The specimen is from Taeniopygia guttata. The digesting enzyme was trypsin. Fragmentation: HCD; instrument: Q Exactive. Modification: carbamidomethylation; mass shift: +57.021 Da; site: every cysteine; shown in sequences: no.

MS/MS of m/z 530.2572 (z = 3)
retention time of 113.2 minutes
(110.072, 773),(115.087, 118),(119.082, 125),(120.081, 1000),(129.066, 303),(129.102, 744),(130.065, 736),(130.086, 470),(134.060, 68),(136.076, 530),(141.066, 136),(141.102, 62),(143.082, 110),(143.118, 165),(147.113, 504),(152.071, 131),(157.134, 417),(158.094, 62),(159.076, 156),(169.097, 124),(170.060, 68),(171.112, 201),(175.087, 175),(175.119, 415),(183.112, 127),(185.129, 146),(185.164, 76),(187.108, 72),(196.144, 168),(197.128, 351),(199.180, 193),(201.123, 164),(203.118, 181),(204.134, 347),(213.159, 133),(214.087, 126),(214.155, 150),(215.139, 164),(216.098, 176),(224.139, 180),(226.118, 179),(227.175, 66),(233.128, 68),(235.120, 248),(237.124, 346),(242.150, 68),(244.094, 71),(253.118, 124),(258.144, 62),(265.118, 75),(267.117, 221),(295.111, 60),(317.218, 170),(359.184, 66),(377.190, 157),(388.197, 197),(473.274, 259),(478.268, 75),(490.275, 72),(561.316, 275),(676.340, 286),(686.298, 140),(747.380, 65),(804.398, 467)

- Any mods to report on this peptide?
  Yes, list oxidation on W14.

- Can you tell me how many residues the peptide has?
  15 residues in total.

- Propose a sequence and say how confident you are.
  LGGAEEEVGADALW(ox)R
Match confidence: fairly confident

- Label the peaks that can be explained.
  143.118 = a2, 158.094 = y1-17, 171.112 = b2, 175.119 = y1, 359.184 = y2-18, 377.190 = y2, 490.275 = y3, 561.316 = y4, 676.340 = y5, 686.298 = b7, 747.380 = y6, 804.398 = y7